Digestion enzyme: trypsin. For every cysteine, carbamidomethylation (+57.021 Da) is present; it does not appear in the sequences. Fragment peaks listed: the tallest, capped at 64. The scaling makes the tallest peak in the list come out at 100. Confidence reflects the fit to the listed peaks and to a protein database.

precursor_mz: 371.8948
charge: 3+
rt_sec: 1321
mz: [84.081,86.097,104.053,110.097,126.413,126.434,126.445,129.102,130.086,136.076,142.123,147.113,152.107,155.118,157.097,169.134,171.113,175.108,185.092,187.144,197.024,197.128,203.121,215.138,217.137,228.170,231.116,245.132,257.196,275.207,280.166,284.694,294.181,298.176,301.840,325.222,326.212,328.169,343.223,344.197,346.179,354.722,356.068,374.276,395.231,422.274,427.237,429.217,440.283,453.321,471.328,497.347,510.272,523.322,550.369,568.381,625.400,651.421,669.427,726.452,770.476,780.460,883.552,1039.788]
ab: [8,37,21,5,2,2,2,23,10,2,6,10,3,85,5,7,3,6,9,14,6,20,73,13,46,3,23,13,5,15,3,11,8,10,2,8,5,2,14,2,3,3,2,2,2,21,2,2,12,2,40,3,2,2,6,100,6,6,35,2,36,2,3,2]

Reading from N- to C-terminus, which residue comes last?
K, that is, lysine.

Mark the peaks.
imm. K-NH3 at 84.081, imm. L/I at 86.097, imm. M at 104.053, y1-H2O at 129.102, y1-NH3 at 130.086, y1 at 147.113, PV-CO internal at 169.134, LT-CO internal at 187.144, PV internal at 197.128, a2 at 203.121, LT internal at 215.138, ML-CO internal at 217.137, VK internal at 228.170, b2 at 231.116, ML internal at 245.132, y2-H2O at 257.196, y2 at 275.207, y5(2+) at 284.694, PPV internal at 294.181, PVK internal at 325.222, y6-H2O(2+) at 326.212, MLT-H2O internal at 328.169, b3 at 344.197, MLT internal at 346.179, y3 at 374.276, TPPV internal at 395.231, PPVK internal at 422.274, b4-H2O at 427.237, y4 at 471.328, y5 at 568.381, y6-H2O at 651.421, y6 at 669.427, y7 at 770.476, y8 at 883.552

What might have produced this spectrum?
1. VMLTTPPVKK (0.99)

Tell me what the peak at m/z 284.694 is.
m/z 284.694 is labelled y5(2+), which refers to the last 5 residues (PPVKK), charge 2+.

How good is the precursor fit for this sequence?
Using the theoretical m/z of 371.8949, one obtains an error of -0.2 ppm.